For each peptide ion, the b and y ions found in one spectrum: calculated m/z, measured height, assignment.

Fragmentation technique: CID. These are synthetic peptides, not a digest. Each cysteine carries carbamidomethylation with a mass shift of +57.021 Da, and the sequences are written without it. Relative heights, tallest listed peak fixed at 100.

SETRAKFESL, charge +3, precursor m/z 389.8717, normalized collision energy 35
132.102  6 = y1 / 217.082  12 = b2 / 219.134  3 = y2 / 237.619  1 = b4^2+ / 337.185  2 = b6^2+
410.719  3 = b7^2+ / 474.231  1 = b4 / 475.241  7 = b8^2+ / 476.267  100 = y8^2+ / 495.245  1 = y4
518.757  88 = b9^2+ / 540.788  11 = y9^2+ / 545.268  4 = b5 / 820.431  3 = b7

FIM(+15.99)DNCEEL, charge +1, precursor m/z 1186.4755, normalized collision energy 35
390.187  3 = y3 / 408.195  4 = b3 / 523.222  6 = b4 / 550.218  4 = y4 / 637.265  17 = b5
664.261  4 = y5 / 779.288  10 = y6 / 797.296  21 = b6 / 926.338  65 = b7 / 1039.407  3 = y8
1055.381  100 = b8

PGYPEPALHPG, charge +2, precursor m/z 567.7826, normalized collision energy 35
173.092  7 = y2 / 296.166  3 = y6^2+ / 310.151  7 = y3 / 318.145  29 = b3 / 360.687  2 = y7^2+
409.214  9 = y8^2+ / 415.198  5 = b4 / 423.235  2 = y4 / 481.740  29 = b9^2+ / 490.745  23 = y9^2+
494.272  10 = y5 / 519.256  12 = y10^2+ / 530.267  25 = b10^2+ / 544.240  18 = b5 / 591.325  25 = y6
641.293  4 = b6 / 712.330  6 = b7 / 720.367  12 = y7 / 817.420  100 = y8 / 825.414  17 = b8
962.473  40 = b9 / 980.484  4 = y9 / 1037.505  6 = y10

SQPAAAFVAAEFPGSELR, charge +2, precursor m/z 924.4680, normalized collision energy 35
288.203  1 = y2 / 417.246  2 = y3 / 455.225  2 = b5 / 504.278  3 = y4 / 526.262  3 = b6
561.299  5 = y5 / 658.352  100 = y6 / 673.330  11 = b7 / 772.399  24 = b8 / 805.420  83 = y7
816.923  89 = y16^2+ / 843.436  28 = b9 / 914.473  16 = b10 / 934.463  41 = y8 / 1005.500  52 = y9
1043.516  49 = b11 / 1076.537  59 = y10 / 1175.605  29 = y11 / 1190.584  53 = b12 / 1287.637  4 = b13
1322.674  23 = y12 / 1344.658  3 = b14 / 1393.711  14 = y13 / 1431.690  2 = b15 / 1464.748  4 = y14
1560.733  2 = b16 / 1632.838  7 = y16 / 1673.817  4 = b17

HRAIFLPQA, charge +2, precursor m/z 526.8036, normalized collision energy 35
218.114  2 = y2 / 294.167  2 = b2 / 315.166  71 = y3 / 365.204  1 = b3 / 369.724  5 = b6^2+
418.250  14 = b7^2+ / 428.250  10 = y4 / 478.288  18 = b4 / 482.280  73 = b8^2+ / 575.319  4 = y5
625.357  14 = b5 / 688.403  2 = y6 / 738.441  100 = b6 / 759.440  2 = y7 / 835.494  1 = b7

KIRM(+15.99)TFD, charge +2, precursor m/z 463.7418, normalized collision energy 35
281.113  17 = y2 / 323.689  4 = b5^2+ / 343.152  13 = y5^2+ / 397.223  100 = b6^2+ / 398.287  35 = b3
545.323  4 = b4 / 646.370  9 = b5 / 685.297  30 = y5 / 798.381  30 = y6

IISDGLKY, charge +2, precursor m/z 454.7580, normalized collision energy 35
182.081  11 = y1 / 227.175  26 = b2 / 310.176  4 = y2 / 314.207  2 = b3 / 364.221  3 = b7^2+
398.216  4 = y7^2+ / 423.260  3 = y3 / 429.234  3 = b4 / 480.282  3 = y4 / 486.256  1 = b5
595.309  5 = y5 / 599.340  5 = b6 / 682.341  100 = y6 / 727.435  14 = b7 / 795.425  5 = y7

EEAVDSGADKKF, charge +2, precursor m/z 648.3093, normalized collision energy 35
259.092  8 = b2 / 294.181  24 = y2 / 330.130  16 = b3 / 376.701  4 = y7^2+ / 422.276  72 = y3
429.198  8 = b4 / 434.214  8 = y8^2+ / 483.748  8 = y9^2+ / 519.267  64 = y10^2+ / 537.303  8 = y4
544.225  20 = b5 / 565.770  32 = b11^2+ / 583.788  20 = y11^2+ / 608.340  8 = y5 / 631.257  4 = b6
665.362  12 = y6 / 752.394  100 = y7 / 759.316  4 = b8 / 867.421  60 = y8 / 874.342  32 = b9
966.489  20 = y9 / 1002.437  12 = b10 / 1037.526  16 = y10

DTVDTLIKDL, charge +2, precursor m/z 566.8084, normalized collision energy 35
217.082  9 = b2 / 247.129  47 = y2 / 301.200  7 = y5^2+ / 316.150  5 = b3 / 375.224  75 = y3
409.237  2 = y7^2+ / 431.177  9 = b4 / 443.748  7 = b8^2+ / 458.771  8 = y8^2+ / 488.308  42 = y4
501.261  53 = b9^2+ / 509.295  10 = y9^2+ / 532.225  15 = b5 / 601.392  16 = y5 / 645.309  33 = b6
702.440  20 = y6 / 758.393  100 = b7 / 817.467  51 = y7 / 886.488  47 = b8 / 916.535  20 = y8
1001.515  60 = b9

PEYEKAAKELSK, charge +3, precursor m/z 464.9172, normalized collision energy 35
147.113  6 = y1 / 227.103  23 = b2 / 234.145  5 = y2 / 302.687  3 = y5^2+ / 324.155  2 = b5^2+
338.205  8 = y6^2+ / 347.229  10 = y3 / 359.674  9 = b6^2+ / 373.724  20 = y7^2+ / 390.166  8 = b3
395.193  4 = b7^2+ / 437.771  33 = y8^2+ / 459.240  2 = b8^2+ / 476.271  9 = y4 / 502.293  9 = y9^2+
519.209  18 = b4 / 523.761  9 = b9^2+ / 580.303  8 = b10^2+ / 583.824  100 = y10^2+ / 604.366  16 = y5
623.819  22 = b11^2+ / 647.304  11 = b5 / 648.346  45 = y11^2+ / 675.404  16 = y6 / 718.341  2 = b6
746.441  18 = y7 / 789.378  3 = b7 / 874.536  4 = y8 / 1003.578  1 = y9

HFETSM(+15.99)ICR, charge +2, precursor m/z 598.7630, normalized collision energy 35
175.119  10 = y1 / 258.116  3 = b4^2+ / 285.135  52 = b2 / 335.150  3 = y2 / 414.177  10 = b3
448.234  6 = y3 / 511.707  3 = b8^2+ / 515.225  6 = b4 / 530.234  10 = y8^2+ / 682.301  16 = y5
749.292  6 = b6 / 783.349  39 = y6 / 862.376  6 = b7 / 912.391  100 = y7 / 1022.407  3 = b8
1059.460  42 = y8